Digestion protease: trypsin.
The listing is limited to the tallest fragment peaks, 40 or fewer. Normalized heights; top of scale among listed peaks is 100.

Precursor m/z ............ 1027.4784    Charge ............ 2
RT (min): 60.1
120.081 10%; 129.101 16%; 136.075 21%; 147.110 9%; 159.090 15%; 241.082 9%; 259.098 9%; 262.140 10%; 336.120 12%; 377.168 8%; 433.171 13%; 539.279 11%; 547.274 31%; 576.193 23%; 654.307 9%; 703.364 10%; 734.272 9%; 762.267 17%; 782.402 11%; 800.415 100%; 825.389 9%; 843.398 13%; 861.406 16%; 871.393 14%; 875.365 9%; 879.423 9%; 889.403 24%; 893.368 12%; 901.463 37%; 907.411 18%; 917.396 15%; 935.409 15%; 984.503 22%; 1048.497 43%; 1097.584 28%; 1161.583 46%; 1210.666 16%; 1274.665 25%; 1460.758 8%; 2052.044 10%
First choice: EEGYDWLIM[Oxidation]TPGVGLDDK
Reliability: 0.99
Formula: C91H136N20O32S
Calculated mass: 2052.9350 Da
Error: +3.5 ppm
Matched intensity: 75%
Backbone bonds with an ion: 10 of 17
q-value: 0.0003
Precursor neutral mass: 2052.942 Da
Stretches of unproven order: E1-D5, G12-V13, G14-L15, D17-K18
Matched peaks: y1-H2O (129.10); Imm-Y (136.08); Imm-W (159.09); b2-H2O (241.08); y2 (262.14); internal-GYD (336.12); y3 (377.17); internal-PGVGLD (539.28); y5 (547.27); b5-H2O (576.19); y7 (703.36); b6-H2O (762.27); y8-H2O (782.40); y8 (800.42); y15-NH3(2+) (861.41); b7-H2O (875.37); b7 (893.37); y9 (901.46); y10-CH4SO (984.50); y10 (1048.50); y11-CH4SO (1097.58); y11 (1161.58); y12-CH4SO (1210.67); y12 (1274.67); y13 (1460.76)